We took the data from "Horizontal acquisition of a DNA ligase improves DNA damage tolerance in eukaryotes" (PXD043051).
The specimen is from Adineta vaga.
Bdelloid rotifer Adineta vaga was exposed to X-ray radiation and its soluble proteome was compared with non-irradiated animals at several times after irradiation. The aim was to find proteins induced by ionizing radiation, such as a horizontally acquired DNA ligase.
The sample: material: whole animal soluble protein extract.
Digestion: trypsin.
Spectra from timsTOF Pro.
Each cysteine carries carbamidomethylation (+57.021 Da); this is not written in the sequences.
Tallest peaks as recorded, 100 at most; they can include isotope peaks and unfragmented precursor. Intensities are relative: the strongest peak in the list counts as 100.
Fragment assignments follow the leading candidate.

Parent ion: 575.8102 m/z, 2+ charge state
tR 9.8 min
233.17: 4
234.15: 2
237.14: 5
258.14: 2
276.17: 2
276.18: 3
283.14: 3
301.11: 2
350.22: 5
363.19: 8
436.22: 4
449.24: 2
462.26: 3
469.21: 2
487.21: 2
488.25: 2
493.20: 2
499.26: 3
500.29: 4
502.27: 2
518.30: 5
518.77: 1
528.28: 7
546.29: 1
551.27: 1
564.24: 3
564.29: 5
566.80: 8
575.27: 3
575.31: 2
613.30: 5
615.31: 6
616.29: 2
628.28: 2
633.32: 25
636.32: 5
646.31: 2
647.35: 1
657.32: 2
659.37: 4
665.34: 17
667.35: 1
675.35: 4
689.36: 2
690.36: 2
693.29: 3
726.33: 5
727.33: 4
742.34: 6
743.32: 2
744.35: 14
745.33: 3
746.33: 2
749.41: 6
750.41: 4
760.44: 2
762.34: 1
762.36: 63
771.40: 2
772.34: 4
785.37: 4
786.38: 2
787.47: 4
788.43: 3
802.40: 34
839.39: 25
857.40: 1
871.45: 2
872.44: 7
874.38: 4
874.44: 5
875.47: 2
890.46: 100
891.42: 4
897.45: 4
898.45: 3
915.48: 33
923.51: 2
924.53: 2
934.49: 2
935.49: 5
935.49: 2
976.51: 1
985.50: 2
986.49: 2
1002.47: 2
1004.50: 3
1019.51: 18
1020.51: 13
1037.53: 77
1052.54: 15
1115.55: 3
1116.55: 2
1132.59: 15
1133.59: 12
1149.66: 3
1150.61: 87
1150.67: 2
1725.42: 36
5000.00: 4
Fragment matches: 363.19: y3 | 462.26: y4 | 633.32: y6 | 762.36: y7 | 890.46: y8 | 1037.53: y9 | 518.30: b4 | 689.36: b6 | 788.43: b7 | 875.47: b8 | 1004.50: b9 | 258.14: y2-H2O | 616.29: y6-NH3 | 744.35: y7-H2O | 745.33: y7-NH3 | 1019.51: y9-H2O | 500.29: b4-H2O | 615.31: b5-NH3 | 771.40: b7-NH3 | 986.49: b9-H2O | 233.17: a2 | 760.44: a7 | 976.51: a9 | 566.80: precursor-H2O++ | 1150.61: precursor | 276.17: internal FK | 301.11: internal ENG | 690.36: b6 iso1 | 746.33: y7-NH3 iso1 | 1020.51: y9-H2O iso1
Likeliest peptide: IFKENGVSEK - 0.99
Chemical formula: C51H83N13O17
Theoretical neutral mass: 1149.6030 Da
Error: +2.5 ppm
Intensity explained: 55%
Backbone bonds with an ion: 8 of 9
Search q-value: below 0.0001
Measured neutral mass: 1149.606 Da